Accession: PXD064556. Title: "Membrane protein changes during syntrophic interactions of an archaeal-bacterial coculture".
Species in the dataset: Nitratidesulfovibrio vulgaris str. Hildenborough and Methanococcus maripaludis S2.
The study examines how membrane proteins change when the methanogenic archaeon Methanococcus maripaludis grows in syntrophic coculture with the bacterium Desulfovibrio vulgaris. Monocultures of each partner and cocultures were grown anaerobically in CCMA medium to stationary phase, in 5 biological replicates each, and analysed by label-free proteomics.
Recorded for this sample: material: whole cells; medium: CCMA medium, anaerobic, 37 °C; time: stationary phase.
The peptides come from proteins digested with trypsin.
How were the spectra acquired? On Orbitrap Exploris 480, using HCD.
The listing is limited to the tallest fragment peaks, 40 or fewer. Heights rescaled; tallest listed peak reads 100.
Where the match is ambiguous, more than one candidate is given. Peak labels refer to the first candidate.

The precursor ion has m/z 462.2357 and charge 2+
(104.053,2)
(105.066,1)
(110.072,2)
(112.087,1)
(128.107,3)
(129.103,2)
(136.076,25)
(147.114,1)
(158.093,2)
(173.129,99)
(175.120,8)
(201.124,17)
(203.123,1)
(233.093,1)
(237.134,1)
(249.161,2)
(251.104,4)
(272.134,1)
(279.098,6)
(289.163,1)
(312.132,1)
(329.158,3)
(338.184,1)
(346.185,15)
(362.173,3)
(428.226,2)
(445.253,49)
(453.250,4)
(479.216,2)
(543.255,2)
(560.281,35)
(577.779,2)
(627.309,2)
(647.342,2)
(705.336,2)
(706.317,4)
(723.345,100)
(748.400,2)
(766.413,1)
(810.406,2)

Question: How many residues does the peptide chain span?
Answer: 8 amino acid residues.

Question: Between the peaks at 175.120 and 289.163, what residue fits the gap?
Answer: The residue mass of asparagine (N) is 114.043, which matches the gap of 114.043.

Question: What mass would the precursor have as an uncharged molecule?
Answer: 922.457 Da, obtained as 2 × (m/z − 1.00728).

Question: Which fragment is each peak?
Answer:
175.120 y1
289.163 y2
346.185 y3
445.253 y4
560.281 y5
723.345 y6
362.173 y6^2+
201.124 b2
479.216 b4
158.093 y1-NH3
272.134 y2-NH3
329.158 y3-NH3
428.226 y4-NH3
543.255 y5-NH3
705.336 y6-H2O
706.317 y6-NH3
173.129 a2
251.104 internal-YD-CO
279.098 internal-YD
112.087 immonium R-NH3
136.076 immonium Y

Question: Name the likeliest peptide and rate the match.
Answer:
1. SIYDVGNR | 99%